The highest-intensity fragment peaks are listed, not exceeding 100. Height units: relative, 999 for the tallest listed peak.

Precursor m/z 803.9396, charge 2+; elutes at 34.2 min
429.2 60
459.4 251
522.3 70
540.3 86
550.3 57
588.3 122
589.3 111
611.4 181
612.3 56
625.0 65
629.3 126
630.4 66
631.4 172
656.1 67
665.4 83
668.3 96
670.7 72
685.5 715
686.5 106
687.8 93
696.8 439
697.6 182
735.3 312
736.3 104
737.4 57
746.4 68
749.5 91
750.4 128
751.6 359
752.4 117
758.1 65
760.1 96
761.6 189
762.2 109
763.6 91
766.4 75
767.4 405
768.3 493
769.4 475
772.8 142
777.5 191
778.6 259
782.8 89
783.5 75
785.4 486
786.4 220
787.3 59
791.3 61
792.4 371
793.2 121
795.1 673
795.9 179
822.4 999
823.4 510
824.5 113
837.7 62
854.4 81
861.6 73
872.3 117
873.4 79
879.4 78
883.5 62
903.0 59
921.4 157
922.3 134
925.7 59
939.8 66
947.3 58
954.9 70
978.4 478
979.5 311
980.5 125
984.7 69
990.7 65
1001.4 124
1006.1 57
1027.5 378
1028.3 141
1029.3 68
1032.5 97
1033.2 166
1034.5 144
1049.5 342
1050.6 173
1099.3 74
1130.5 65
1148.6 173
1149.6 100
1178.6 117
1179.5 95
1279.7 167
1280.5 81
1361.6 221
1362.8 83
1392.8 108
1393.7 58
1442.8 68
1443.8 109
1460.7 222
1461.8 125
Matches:
#1 TILTEAGVSFENVVK (near certain)
Modifications: none
Chemical formula: C72H119N17O24
Error: +2.0 ppm
Annotation: b4 = 429.2 | b5-18 = 540.3 | y5 = 588.3 | b6 = 629.3 | b6 M+1 = 630.4 | b7-18 = 668.3 | y13^2 = 696.8 | y6 = 735.3 | y6 M+1 = 736.3 | b8-18 = 767.4 | b8 = 785.4 | b8 M+1 = 786.4 | precursor-18^2 = 795.1 | y7 = 822.4 | y7 M+1 = 823.4 | b9-18 = 854.4 | b9 = 872.3 | b9 M+1 = 873.4 | y8 = 921.4 | y9 = 978.4 | y9 M+1 = 979.5 | b10-18 = 1001.4 | y10-17 = 1032.5 | y10 = 1049.5 | y10 M+1 = 1050.6 | b11-18 = 1130.5 | b11 = 1148.6 | b11 M+1 = 1149.6 | y11 = 1178.6 | y11 M+1 = 1179.5 | y12 = 1279.7 | y12 M+1 = 1280.5 | b13 = 1361.6 | b13 M+1 = 1362.8 | y13 = 1392.8 | y13 M+1 = 1393.7 | b14-18 = 1442.8 | b14 = 1460.7 | b14 M+1 = 1461.8

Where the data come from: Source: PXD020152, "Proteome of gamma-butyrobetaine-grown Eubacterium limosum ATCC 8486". Source organism: Eubacterium limosum. Sample details: strain: ATCC 8486; genome: CP019962.1; material: cells; treatment: gamma-butyrobetaine as growth substrate; dose: 50 mM; medium: defined anaerobic low salt medium. The enzyme used for digestion was trypsin. These spectra were measured on Orbitrap Fusion. Fragments were measured at unit resolution, so match them within 0.5 m/z.